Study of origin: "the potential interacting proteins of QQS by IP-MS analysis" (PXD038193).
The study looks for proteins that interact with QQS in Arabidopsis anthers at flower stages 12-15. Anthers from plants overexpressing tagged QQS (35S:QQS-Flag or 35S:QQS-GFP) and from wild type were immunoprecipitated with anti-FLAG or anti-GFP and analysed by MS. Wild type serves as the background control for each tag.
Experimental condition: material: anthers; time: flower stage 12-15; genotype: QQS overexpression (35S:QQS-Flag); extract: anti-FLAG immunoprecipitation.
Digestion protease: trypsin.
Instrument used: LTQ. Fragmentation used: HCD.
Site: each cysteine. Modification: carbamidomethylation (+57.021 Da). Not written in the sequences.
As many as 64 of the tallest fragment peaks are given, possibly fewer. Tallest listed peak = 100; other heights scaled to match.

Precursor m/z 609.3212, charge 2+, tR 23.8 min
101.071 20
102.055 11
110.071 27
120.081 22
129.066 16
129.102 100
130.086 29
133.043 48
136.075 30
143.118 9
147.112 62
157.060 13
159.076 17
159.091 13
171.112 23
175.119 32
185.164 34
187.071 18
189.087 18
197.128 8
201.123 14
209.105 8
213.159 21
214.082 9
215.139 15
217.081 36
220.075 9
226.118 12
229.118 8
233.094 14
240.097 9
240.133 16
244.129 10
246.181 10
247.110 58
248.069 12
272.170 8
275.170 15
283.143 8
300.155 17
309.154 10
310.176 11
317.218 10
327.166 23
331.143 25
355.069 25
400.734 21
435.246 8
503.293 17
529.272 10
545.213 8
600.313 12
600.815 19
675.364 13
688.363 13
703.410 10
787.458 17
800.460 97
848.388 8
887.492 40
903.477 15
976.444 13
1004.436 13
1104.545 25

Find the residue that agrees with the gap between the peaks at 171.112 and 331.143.
The difference is 160.031, which corresponds to cysteine (C) with carbamidomethylation, residue mass 160.031.

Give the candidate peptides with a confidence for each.
1) IGCSPSLSGAIR | 0.99

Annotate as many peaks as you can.
133.04: imm. C(cam), 143.12: a2+, 171.11: b2+, 175.12: y1+, 331.14: b3+, 400.73: y8++, 435.25: y9-H2O++, 503.29: y5+, 600.31: prec-H2O++, 703.41: y7+, 800.46: y8+, 887.49: y9+, 1104.55: y11+